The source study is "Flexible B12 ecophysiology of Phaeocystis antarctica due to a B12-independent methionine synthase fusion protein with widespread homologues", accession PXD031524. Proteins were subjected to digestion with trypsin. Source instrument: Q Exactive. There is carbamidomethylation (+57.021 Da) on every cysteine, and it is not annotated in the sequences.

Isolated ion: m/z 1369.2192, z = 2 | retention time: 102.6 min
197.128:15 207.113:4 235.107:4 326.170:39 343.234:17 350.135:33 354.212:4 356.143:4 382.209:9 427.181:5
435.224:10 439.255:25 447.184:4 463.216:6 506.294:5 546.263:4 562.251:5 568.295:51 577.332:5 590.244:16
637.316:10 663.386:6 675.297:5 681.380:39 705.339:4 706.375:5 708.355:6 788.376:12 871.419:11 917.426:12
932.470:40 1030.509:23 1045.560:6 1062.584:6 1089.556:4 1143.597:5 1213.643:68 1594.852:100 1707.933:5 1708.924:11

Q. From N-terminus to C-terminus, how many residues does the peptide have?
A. 25 residues.

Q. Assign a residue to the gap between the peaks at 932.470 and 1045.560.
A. For a gap of 113.090, the match is leucine or isoleucine (L/I), with residue mass 113.084.

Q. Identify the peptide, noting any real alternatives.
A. {"YADIPVELELPQGVPALPEEAYPVK": "near certain"}

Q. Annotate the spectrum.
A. 343.234 (y3), 506.294 (y4), 577.332 (y5), 706.375 (y6), 932.470 (y8), 1045.560 (y9), 1213.643 (y11), 1594.852 (y15), 1707.933 (y16), 235.107 (b2), 350.135 (b3), 463.216 (b4), 788.376 (b7), 1030.509 (b9), 1143.597 (b10), 207.113 (a2), 435.224 (a4), 197.128 (internal PV), 326.170 (internal DIP), 356.143 (internal PEE), 382.209 (internal PQGV), 427.181 (internal PEEA), 439.255 (internal IPVE), 568.295 (internal PVELE), 590.244 (internal PEEAY), 637.316 (internal PALPEE), 681.380 (internal PVELEL)

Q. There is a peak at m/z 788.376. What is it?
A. m/z 788.376 = b7; the first 7 residues (YADIPVE), charge 1+.

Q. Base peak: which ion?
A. The ion y15 gives the peak at m/z 1594.852; it corresponds to the last 15 residues (PQGVPALPEEAYPVK), charge 1+.